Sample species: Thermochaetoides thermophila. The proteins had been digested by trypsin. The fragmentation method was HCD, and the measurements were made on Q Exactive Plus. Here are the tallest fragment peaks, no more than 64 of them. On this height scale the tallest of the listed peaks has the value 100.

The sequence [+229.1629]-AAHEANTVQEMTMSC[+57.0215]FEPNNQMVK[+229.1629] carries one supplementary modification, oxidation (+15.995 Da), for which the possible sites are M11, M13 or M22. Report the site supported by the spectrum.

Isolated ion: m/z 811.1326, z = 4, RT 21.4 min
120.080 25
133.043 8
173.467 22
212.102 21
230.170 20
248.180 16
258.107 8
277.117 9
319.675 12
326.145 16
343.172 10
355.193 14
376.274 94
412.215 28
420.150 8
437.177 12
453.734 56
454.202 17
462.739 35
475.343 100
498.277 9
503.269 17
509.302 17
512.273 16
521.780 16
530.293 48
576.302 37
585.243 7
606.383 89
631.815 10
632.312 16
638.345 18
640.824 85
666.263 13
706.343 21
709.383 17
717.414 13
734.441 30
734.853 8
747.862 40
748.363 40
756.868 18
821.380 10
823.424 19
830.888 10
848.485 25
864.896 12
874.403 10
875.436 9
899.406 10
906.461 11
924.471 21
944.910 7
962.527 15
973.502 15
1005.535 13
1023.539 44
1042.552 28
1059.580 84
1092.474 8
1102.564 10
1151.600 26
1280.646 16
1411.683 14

Modified at M13: [+229.1629]-AAHEANTVQEMTM[+15.9949]SC[+57.0215]FEPNNQMVK[+229.1629]. b11++ at 706.343, b12++ at 756.868 and b11 at 1411.683 can be explained by M13 but not by M11. y7++ at 530.293, y3 at 606.383 and y7 at 1059.580 can be matched with the modification on M13, but not with it on M22.

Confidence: high
Identified fragments: 475.343 y2, 376.274 y1, 606.383 y3, 640.824 b10++, 1059.580 y7, 453.734 b7-H2O++, 530.293 y7++, 1023.539 b8, 748.363 y10++, 747.862 b12-H2O++, 576.302 b9++, 462.739 b7++, 734.441 y4, 1042.552 y7-NH3, 412.215 b6++, 1151.600 b9, 848.485 y5, 120.080 immonium F, 212.102 int. PN, 706.343 b11++, 924.471 b7, 230.170 whole tag, 823.424 b6, 756.868 b12++, 638.345 b4, 454.202 int. PNNQ, 509.302 b3, 503.269 b8-H2O++, 709.383 b5, 326.145 int. PNN, 521.780 y7-NH3++, 1280.646 b10, 632.312 b10-NH3++, 512.273 b8++, 962.527 y6, 1411.683 b11, 355.193 b5++, 1005.535 b8-H2O, 717.414 y4-NH3, 319.675 b4++, 864.896 b14-H2O++, 906.461 b7-H2O, 821.380 b13-H2O++, 631.815 b10-H2O++, 277.117 int. FE, 133.043 immonium C(cam), 258.107 int. QE, 944.910 b15-H2O++, 585.243 int. PNNQM